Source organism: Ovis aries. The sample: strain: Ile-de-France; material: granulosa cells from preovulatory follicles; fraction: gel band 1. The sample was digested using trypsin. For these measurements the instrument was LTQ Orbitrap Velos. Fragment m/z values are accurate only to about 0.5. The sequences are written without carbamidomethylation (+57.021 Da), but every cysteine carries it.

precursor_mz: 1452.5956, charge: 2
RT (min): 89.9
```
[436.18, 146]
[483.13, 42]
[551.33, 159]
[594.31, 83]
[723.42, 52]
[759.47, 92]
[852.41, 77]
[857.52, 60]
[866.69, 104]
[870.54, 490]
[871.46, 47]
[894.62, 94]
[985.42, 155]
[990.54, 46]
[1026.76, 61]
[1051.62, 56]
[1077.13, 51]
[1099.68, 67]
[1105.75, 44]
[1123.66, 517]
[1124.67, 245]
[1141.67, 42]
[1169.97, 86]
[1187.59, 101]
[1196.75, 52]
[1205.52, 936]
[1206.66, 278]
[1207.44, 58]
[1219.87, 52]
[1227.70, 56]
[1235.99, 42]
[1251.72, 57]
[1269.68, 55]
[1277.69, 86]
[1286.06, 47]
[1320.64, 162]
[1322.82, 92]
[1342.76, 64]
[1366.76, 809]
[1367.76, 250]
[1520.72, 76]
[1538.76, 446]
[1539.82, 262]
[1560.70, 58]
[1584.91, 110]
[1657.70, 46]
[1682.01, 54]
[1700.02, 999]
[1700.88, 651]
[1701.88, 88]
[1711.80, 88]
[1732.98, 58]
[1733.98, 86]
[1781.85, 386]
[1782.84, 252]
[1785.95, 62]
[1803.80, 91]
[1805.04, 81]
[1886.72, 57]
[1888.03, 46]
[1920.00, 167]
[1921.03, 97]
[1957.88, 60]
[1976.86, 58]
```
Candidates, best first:
- LTYAYFIGGDAGDAFDGYDFGDDSSDK + a sodium ion in place of a proton (+21.982 Da) (site open) | 40%
Peaks accounted for:
m/z 436.18: y4
m/z 551.33: y5
m/z 594.31: b5-H2O
m/z 723.42: y7
m/z 759.47: b6
m/z 852.41: y8-H2O
m/z 870.54: y8
m/z 871.46: y8 iso1
m/z 985.42: y9
m/z 1105.75: b10-H2O
m/z 1123.66: b10
m/z 1124.67: b10 iso1
m/z 1187.59: y11-H2O
m/z 1205.52: y11
m/z 1206.66: y11 iso1
m/z 1251.72: b12
m/z 1320.64: y12
m/z 1366.76: b13
m/z 1367.76: b13 iso1
m/z 1520.72: y14-H2O
m/z 1538.76: y14
m/z 1539.82: y14 iso1
m/z 1584.91: b15
m/z 1682.01: b16-H2O
m/z 1700.02: b16
m/z 1700.88: b16 iso1
m/z 1781.85: y17
m/z 1782.84: y17 iso1
m/z 1920.00: b18
m/z 1921.03: b18 iso1
m/z 1957.88: y19-H2O